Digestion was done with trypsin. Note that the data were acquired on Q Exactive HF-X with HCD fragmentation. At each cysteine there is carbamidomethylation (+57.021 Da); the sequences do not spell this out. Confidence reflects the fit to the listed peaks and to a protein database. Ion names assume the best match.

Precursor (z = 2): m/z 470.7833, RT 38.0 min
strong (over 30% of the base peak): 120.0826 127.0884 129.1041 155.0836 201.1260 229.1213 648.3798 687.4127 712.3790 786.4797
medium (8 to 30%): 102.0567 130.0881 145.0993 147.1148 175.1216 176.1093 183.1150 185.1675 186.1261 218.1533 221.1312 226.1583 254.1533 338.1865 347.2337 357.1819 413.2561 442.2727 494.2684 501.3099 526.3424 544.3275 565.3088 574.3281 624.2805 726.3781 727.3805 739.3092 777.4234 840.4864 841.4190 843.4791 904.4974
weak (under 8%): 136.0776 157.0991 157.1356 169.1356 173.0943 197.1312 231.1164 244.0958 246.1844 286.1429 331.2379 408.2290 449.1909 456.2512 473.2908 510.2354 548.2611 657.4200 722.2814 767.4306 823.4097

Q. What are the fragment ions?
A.
147.1148	y(1) +K
218.1533	y(2) +A
331.2379	y(3) +I
574.3281	y(5) +NE
687.4127	y(6) +I
786.4797	y(7) +V
442.2727	y(8)++ +P
155.0836	b(2) +GP
254.1533	b(3) +V
129.1041	y(1)-H2O
130.0881	y(1)-NH3
201.1260	y(2)-NH3
777.4234	b(8)-NH3
127.0884	a(2)
226.1583	a(3)
357.1819	int. INE
456.2512	int. VINE
102.0567	Imm-E

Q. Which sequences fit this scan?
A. GPVINEIAK (prob. 0.99)
Likely also present: KGQVLFDNGDYR (3+, m/z 471.24): y(1) 175.1216, b(2) 186.1261, y(2) 338.1865, b(4) 413.2561, y(4) 510.2354, b(5) 526.3424, y(5) 624.2805, y(6) 739.3092